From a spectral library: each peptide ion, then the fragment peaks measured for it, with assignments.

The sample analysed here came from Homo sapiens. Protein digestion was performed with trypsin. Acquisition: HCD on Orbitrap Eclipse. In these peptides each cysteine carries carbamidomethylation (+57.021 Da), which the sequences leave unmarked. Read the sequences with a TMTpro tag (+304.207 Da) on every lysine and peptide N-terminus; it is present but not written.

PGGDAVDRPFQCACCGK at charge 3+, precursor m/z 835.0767
112.510 8
112.513 7
118.675 10
118.712 8
118.727 7
118.748 8
125.350 7
125.358 8
125.398 8
149.179 10
158.645 8
169.070 8
173.149 12
179.169 8
181.609 100
181.616 9
193.194 7
217.133 16
230.170 43
232.177 8
233.180 32
245.128 7
262.155 10
305.214 51 intact tag
323.225 8
327.130 9
373.186 17 internal-PFQ
388.287 8
451.320 13 y1
459.288 10 b2
508.341 19 y2
631.337 31 b4
668.265 7
668.373 13 y3
674.385 7
702.374 35 b5
794.378 8 y10++
794.879 21
801.444 10 b6
828.400 9 y4
905.347 9
916.464 14 b7
936.943 7 y13++
937.445 15 y13++ isotope
1055.544 13 b8-NH3
1059.469 7 y6
1100.503 12
1136.523 8
1155.450 13
1172.041 26
1174.046 29
1271.516 10
1414.598 12
1426.607 9
1427.617 25
1431.632 21
1432.638 22
1433.635 30
1440.584 8
1712.734 9
1713.745 14
1716.750 8
1717.761 10
1718.764 15
Match confidence: 99%